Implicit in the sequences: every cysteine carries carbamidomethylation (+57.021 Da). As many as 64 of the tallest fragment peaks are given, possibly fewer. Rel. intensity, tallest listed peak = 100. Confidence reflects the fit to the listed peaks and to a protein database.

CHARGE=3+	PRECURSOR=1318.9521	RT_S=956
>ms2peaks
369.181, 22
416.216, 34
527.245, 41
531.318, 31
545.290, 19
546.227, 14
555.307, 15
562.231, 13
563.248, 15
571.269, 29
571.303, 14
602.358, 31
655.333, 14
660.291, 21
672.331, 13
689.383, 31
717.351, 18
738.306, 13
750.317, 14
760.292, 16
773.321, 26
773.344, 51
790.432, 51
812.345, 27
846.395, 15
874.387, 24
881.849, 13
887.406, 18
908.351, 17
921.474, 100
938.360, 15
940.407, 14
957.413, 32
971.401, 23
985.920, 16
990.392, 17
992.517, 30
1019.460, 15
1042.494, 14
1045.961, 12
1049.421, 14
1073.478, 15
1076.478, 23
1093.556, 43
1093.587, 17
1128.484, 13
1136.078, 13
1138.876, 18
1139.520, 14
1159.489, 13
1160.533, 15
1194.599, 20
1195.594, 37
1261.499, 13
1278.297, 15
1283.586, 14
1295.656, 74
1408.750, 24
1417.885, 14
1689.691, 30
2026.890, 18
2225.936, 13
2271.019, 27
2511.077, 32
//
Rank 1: NSITENNTTTSTDNNTMTTTTTTTITTTAMTSAAELAK, 90%
PTMs: none; Monoisotopic mass: 3953.8205 Da; Error: +3.5 ppm; Matched intensity: 45%; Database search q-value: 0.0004; Protein match: General transcriptional corepressor TUP1 (TUP1, P16649); Location: 392-429; Order taken from the database: N1-T4, E5-N7, S11-T24, A34-K38
Fragment assignments: y9 921.47, y13 1295.66, y8 790.43, b7 773.34, y11 1093.56, b5-H2O 527.25, b4 416.22, b9-H2O 957.41, y7 689.38, y5 531.32, y6 602.36, y10 992.52, y14 1408.75, b8 874.39, b10 1076.48, y12 1194.60, a8 846.40, b21-H2O 2225.94

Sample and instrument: This one is from Saccharomyces cerevisiae. Phosphoproteomics of budding yeast comparing wild-type and pho85 deletion cells expressing GAL1-driven WHI7-HA induced with beta-estradiol. Whi7 was immunoprecipitated and phosphopeptides were enriched to find Pho85-dependent phosphorylation. Conditions of this sample: genotype: wild type. Digestion protease: trypsin.